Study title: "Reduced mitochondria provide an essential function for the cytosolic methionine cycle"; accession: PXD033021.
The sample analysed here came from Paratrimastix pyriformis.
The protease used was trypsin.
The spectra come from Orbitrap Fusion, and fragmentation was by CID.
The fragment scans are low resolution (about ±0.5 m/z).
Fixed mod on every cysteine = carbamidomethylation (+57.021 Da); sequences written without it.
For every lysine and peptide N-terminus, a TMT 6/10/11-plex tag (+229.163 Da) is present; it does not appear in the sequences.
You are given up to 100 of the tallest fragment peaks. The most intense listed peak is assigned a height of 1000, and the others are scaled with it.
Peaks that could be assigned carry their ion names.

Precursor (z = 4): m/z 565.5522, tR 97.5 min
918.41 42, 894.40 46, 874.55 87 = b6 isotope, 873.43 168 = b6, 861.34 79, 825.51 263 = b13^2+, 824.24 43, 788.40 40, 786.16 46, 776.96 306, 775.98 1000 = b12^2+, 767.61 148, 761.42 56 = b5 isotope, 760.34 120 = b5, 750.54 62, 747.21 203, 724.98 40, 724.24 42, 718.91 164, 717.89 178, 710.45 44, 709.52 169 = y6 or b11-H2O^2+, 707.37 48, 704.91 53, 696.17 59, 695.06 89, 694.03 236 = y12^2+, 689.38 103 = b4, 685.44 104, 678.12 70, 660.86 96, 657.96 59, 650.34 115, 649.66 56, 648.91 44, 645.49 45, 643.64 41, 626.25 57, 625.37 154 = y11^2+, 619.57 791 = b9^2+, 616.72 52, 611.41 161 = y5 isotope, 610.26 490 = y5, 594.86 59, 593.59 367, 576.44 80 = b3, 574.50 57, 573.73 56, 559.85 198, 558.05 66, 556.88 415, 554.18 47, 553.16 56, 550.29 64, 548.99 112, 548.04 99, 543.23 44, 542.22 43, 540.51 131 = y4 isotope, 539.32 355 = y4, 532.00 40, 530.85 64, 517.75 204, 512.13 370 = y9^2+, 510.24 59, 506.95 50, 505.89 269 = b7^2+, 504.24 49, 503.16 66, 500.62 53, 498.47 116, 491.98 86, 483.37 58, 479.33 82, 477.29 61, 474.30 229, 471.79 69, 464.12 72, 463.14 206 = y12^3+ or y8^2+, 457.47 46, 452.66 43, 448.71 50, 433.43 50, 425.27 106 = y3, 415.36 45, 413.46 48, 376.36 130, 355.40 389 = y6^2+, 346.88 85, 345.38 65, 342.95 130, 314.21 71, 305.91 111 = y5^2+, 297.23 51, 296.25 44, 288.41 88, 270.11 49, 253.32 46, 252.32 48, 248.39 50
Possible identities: {"DACLALHNLPTDVANHLR": "high, 99%"}
Share of listed intensity explained: 47% | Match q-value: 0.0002 | Source protein: Non-SMC condensin II complex subunit D3 L homeolog (PAPYR_733, A0ABQ8V0W3) | Position in protein: 1006-1023 | Organism: Paratrimastix pyriformis | Measured neutral mass: 2258.180 Da | Residues whose order the peaks leave open: D1-C3, N8-L9, P10-D12, H16-R18